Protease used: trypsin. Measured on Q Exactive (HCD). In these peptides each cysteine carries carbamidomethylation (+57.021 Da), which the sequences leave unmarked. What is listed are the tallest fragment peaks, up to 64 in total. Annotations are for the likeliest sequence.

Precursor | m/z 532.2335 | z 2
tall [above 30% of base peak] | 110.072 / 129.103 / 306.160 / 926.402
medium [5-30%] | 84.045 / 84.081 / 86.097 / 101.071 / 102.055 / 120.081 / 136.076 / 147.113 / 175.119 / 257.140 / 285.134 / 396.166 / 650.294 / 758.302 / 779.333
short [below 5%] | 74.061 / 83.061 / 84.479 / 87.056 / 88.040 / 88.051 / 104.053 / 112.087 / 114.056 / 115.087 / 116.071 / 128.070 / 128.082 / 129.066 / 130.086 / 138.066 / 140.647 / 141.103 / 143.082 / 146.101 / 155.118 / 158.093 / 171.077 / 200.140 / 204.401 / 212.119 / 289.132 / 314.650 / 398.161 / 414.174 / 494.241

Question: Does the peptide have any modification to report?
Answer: None to report.

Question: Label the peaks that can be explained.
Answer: 74.06 -> imm. T; 84.05 -> imm. E-18; 88.04 -> imm. D; 101.07 -> imm. Q; 102.06 -> imm. E; 104.05 -> imm. M; 110.07 -> imm. H; 112.09 -> imm. R-17; 120.08 -> imm. F; 158.09 -> y1-17; 175.12 -> y1; 257.14 -> a2; 285.13 -> b2; 289.13 -> y2-17; 306.16 -> y2; 396.17 -> b3-18; 414.17 -> b3; 650.29 -> y5; 758.30 -> b6; 779.33 -> y6; 926.40 -> y7

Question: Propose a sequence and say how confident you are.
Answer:
- HFETQDMR 90%